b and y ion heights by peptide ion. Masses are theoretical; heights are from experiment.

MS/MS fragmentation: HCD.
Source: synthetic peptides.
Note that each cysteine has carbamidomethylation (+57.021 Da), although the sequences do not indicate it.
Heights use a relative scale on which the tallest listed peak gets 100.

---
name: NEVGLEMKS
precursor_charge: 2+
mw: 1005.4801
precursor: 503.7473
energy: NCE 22
mz: [106.050, 234.145, 244.093, 343.161, 365.185, 382.205, 400.183, 446.726, 494.228, 513.267, 607.312, 642.309, 664.333, 763.402, 773.350, 892.444]
intensity: [21, 10, 77, 37, 10, 4, 4, 2, 16, 4, 8, 6, 97, 100, 6, 4]
ion: ["y1", "y2", "b2", "b3", "y3", "y7^2+", "b4", "y8^2+", "y4", "b5", "y5", "b6", "y6", "y7", "b7", "y8"]

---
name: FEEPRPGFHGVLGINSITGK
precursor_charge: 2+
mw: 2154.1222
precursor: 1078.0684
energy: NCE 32
mz: [147.113, 204.134, 277.118, 305.182, 406.161, 418.266, 505.298, 577.773, 619.341, 627.307, 659.315, 683.849, 712.359, 732.425, 768.902, 789.446, 813.389, 825.923, 869.439, 875.492, 902.531, 925.981, 940.013, 960.457, 976.505, 1001.599, 1004.534, 1005.016, 1058.620, 1097.516, 1154.538, 1195.679, 1253.606, 1366.690, 1423.712, 1496.822, 1536.796, 1650.839, 1737.871, 1850.955]
intensity: [13, 32, 14, 100, 4, 21, 31, 45, 46, 40, 27, 29, 65, 7, 40, 32, 4, 50, 70, 93, 23, 17, 23, 12, 20, 5, 4, 13, 18, 31, 14, 8, 38, 22, 14, 11, 21, 13, 7, 9]
ion: ["y1", "y2", "b2", "y3", "b3", "y4", "y5", "b10^2+", "y6", "b11^2+", "b5", "b12^2+", "b13^2+", "y7", "b14^2+", "y8", "b7", "b15^2+", "b16^2+", "y17^2+", "y9", "b17^2+", "y18^2+", "b8", "b18^2+", "y10", "y19^2+", "b19^2+", "y11", "b9", "b10", "y12", "b11", "b12", "b13", "y15", "b14", "b15", "b16", "b17"]

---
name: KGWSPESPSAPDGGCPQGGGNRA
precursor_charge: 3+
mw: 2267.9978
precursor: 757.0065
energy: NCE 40
mz: [186.124, 246.156, 343.169, 360.199, 372.203, 378.691, 417.220, 459.235, 474.242, 514.246, 531.263, 556.288, 621.768, 659.322, 685.330, 756.375, 772.362, 916.405, 956.447, 973.427, 1027.484, 1030.448, 1145.475, 1242.528]
intensity: [2, 3, 4, 2, 2, 6, 3, 5, 6, 5, 29, 2, 2, 14, 20, 100, 7, 3, 3, 4, 7, 9, 5, 4]
ion: ["b2", "y2", "b6^2+", "y3", "b3", "y8^2+", "y4", "b4", "y5", "b10^2+", "y6", "b5", "y13^2+", "y7", "b6", "y8", "b7", "y9", "b9", "y10", "b10", "y11", "y12", "y13"]

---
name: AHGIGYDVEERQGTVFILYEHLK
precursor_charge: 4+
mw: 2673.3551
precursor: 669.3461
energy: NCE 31
mz: [147.113, 209.103, 260.197, 266.125, 345.184, 379.209, 397.256, 401.727, 436.230, 458.269, 526.298, 654.355, 689.362, 706.831, 714.321, 757.355, 802.446, 802.451, 806.889, 813.389, 880.424, 915.530, 936.966, 1062.598]
intensity: [17, 50, 8, 17, 5, 14, 20, 21, 7, 10, 25, 7, 90, 5, 14, 56, 100, 100, 98, 8, 76, 35, 14, 15]
ion: ["y1", "b2", "y2", "b3", "y5^2+", "b4", "y3", "y6^2+", "b5", "y7^2+", "y4", "y16^3+", "y5", "b13^2+", "b7", "b14^2+", "y6", "y13^2+", "b15^2+", "b8", "b16^2+", "y7", "b17^2+", "y8"]

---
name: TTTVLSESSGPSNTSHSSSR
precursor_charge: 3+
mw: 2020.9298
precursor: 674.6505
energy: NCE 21
mz: [203.103, 287.141, 304.150, 403.219, 516.303, 530.244, 558.755, 602.271, 603.335, 645.787, 660.306, 710.308, 732.377, 753.824, 761.354, 810.366, 819.409, 859.901, 906.441, 910.424]
intensity: [18, 2, 6, 14, 11, 6, 20, 19, 3, 27, 3, 24, 3, 100, 2, 91, 2, 26, 1, 49]
ion: ["b2", "y5^2+", "b3", "b4", "b5", "y10^2+", "y11^2+", "y12^2+", "b6", "y13^2+", "y6", "y14^2+", "b7", "y15^2+", "y7", "y16^2+", "b8", "y17^2+", "b9", "y18^2+"]

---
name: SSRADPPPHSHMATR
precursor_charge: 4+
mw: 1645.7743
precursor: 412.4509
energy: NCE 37
mz: [175.071, 175.119, 259.122, 276.167, 307.648, 308.155, 312.820, 331.172, 345.171, 347.204, 351.671, 356.175, 377.522, 402.210, 420.201, 468.727, 478.244, 517.237, 614.289, 615.303, 702.335, 839.394, 936.447]
intensity: [2, 10, 3, 4, 4, 4, 1, 11, 3, 11, 4, 1, 1, 7, 23, 19, 17, 100, 17, 23, 46, 11, 8]
ion: ["b2", "y1", "b5^2+", "y2", "b6^2+", "y5^2+", "y8^3+", "b3", "y9^3+", "y3", "y6^2+", "b7^2+", "y10^3+", "b4", "y7^2+", "y8^2+", "y4", "b5", "b6", "y5", "y6", "y7", "y8"]

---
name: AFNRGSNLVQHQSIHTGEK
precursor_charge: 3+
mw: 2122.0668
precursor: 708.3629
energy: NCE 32
mz: [147.113, 333.177, 374.180, 434.225, 518.762, 571.283, 612.815, 676.845, 720.361, 747.353, 771.400, 860.437, 899.458, 959.506, 1036.517, 1087.564, 1164.576]
intensity: [45, 28, 18, 33, 38, 48, 26, 39, 38, 54, 54, 74, 44, 75, 60, 100, 18]
ion: ["y1", "y3", "b7^2+", "y4", "y9^2+", "y5", "b11^2+", "b12^2+", "b13^2+", "b7", "y7", "b8", "y8", "b9", "y9", "b10", "y10"]

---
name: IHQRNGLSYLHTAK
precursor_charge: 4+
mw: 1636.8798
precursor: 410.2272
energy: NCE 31
mz: [147.113, 218.150, 228.632, 251.150, 319.198, 353.691, 453.749, 456.257, 466.764, 508.939, 535.281, 649.353, 732.404, 819.436, 819.458, 1069.554]
intensity: [100, 22, 23, 53, 49, 24, 29, 52, 8, 28, 69, 8, 8, 51, 51, 10]
ion: ["y1", "y2", "y4^2+", "b2", "y3", "b6^2+", "b8^2+", "y4", "y8^2+", "y13^3+", "b9^2+", "b5", "y6", "y7", "b7", "b9"]

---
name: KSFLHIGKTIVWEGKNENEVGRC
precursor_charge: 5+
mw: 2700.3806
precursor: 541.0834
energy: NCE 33
mz: [179.048, 196.589, 216.134, 246.123, 307.176, 335.150, 363.203, 363.719, 375.897, 392.171, 408.920, 456.277, 470.947, 476.287, 491.239, 493.221, 506.801, 513.961, 553.256, 563.343, 581.767, 612.877, 613.346, 620.282, 640.320, 646.288, 656.695, 659.327, 705.916, 726.430, 734.325, 739.328, 783.451, 788.862, 798.948, 863.368, 895.928, 911.546, 977.411, 1105.505, 1162.527]
intensity: [32, 1, 2, 5, 8, 4, 1, 1, 2, 100, 2, 14, 3, 11, 59, 5, 11, 1, 6, 11, 41, 11, 15, 21, 2, 31, 3, 2, 2, 6, 14, 39, 4, 7, 2, 7, 1, 2, 13, 1, 5]
ion: ["y1", "y3^2+", "b2", "y4^2+", "b5^2+", "y2", "b3", "b6^2+", "b10^3+", "y3", "b11^3+", "b8^2+", "b12^3+", "b4", "y4", "y12^3+", "b9^2+", "b13^3+", "y9^2+", "b10^2+", "y10^2+", "b11^2+", "b5", "y5", "y16^3+", "y11^2+", "b17^3+", "y17^3+", "b12^2+", "b6", "y6", "y12^2+", "b7", "y13^2+", "b14^2+", "y7", "y15^2+", "b8", "y8", "y9", "y10"]

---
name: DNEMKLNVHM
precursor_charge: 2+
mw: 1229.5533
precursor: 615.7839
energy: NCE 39
mz: [150.058, 230.077, 287.117, 359.120, 386.186, 436.728, 490.160, 500.229, 541.258, 558.270, 613.313, 618.255, 731.339, 741.408, 845.382, 872.448, 944.451, 1001.491]
intensity: [6, 76, 100, 58, 12, 3, 8, 18, 1, 1, 23, 2, 10, 16, 11, 9, 7, 3]
ion: ["y1", "b2", "y2", "b3", "y3", "y7^2+", "b4", "y4", "b9^2+", "y9^2+", "y5", "b5", "b6", "y6", "b7", "y7", "b8", "y8"]

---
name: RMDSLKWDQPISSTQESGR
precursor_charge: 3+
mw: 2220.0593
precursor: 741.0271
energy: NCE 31
mz: [175.119, 232.140, 288.149, 302.150, 319.172, 366.197, 403.176, 448.215, 459.237, 482.738, 490.208, 516.750, 531.265, 576.274, 580.779, 595.294, 603.292, 629.306, 677.321, 685.848, 729.364, 731.387, 764.353, 809.895, 823.404, 851.385, 887.433, 909.953, 917.466, 951.954, 964.469, 967.466, 1032.493, 1032.986, 1061.522, 1160.552, 1189.581, 1304.608, 1490.687]
intensity: [4, 2, 2, 1, 12, 1, 17, 6, 14, 1, 9, 30, 25, 10, 14, 2, 42, 10, 18, 9, 5, 35, 30, 2, 1, 99, 1, 2, 4, 1, 26, 1, 24, 1, 100, 20, 9, 9, 2]
ion: ["y1", "y2", "b2", "b5^2+", "y3", "b6^2+", "b3", "y4", "b7^2+", "y9^2+", "b4", "b8^2+", "y10^2+", "y5", "b9^2+", "y11^2+", "b5", "b10^2+", "y6", "b11^2+", "b12^2+", "b6", "y7", "y14^2+", "b14^2+", "y8", "b15^2+", "y16^2+", "b7", "b16^2+", "y9", "y17^2+", "b8", "y18^2+", "y10", "b9", "y11", "y12", "y13"]

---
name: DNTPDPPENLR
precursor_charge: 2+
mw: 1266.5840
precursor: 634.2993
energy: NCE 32
mz: [175.119, 230.077, 288.203, 314.674, 331.125, 363.201, 402.246, 420.714, 469.241, 519.764, 531.289, 628.341, 725.394, 840.421, 937.474, 1038.521]
intensity: [2, 23, 1, 2, 8, 52, 2, 1, 9, 3, 2, 12, 100, 4, 13, 1]
ion: ["y1", "b2", "y2", "y5^2+", "b3", "y6^2+", "y3", "y7^2+", "y8^2+", "y9^2+", "y4", "y5", "y6", "y7", "y8", "y9"]

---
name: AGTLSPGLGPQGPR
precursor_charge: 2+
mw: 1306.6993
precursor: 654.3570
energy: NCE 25
mz: [129.066, 175.119, 230.114, 272.172, 329.193, 343.198, 362.709, 391.219, 430.230, 439.746, 457.252, 483.262, 527.282, 539.804, 554.305, 584.304, 590.328, 611.326, 618.838, 697.388, 724.410, 754.409, 781.432, 851.462, 878.484, 965.516, 979.521, 1036.542, 1078.600, 1133.595, 1179.648]
intensity: [1, 1, 13, 1, 3, 6, 1, 1, 23, 32, 1, 18, 1, 2, 6, 1, 1, 20, 1, 5, 3, 2, 6, 1, 100, 28, 1, 1, 2, 1, 1]
ion: ["b2", "y1", "b3", "y2", "y3", "b4", "y7^2+", "y8^2+", "b5", "y9^2+", "y4", "y10^2+", "b6", "y11^2+", "y5", "b7", "y12^2+", "y6", "y13^2+", "b8", "y7", "b9", "y8", "b10", "y9", "y10", "b11", "b12", "y11", "b13", "y12"]

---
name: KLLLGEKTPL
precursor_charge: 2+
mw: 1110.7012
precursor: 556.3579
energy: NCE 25
mz: [132.102, 229.155, 242.186, 330.202, 355.270, 442.284, 458.297, 468.354, 490.811, 492.310, 525.376, 587.340, 644.361, 654.419, 757.445, 782.513, 870.529, 883.561, 983.614]
intensity: [1, 100, 9, 12, 9, 3, 3, 13, 14, 1, 2, 2, 15, 6, 10, 16, 15, 37, 8]
ion: ["y1", "y2", "b2", "y3", "b3", "b8^2+", "y4", "b4", "b9^2+", "y9^2+", "b5", "y5", "y6", "b6", "y7", "b7", "y8", "b8", "y9"]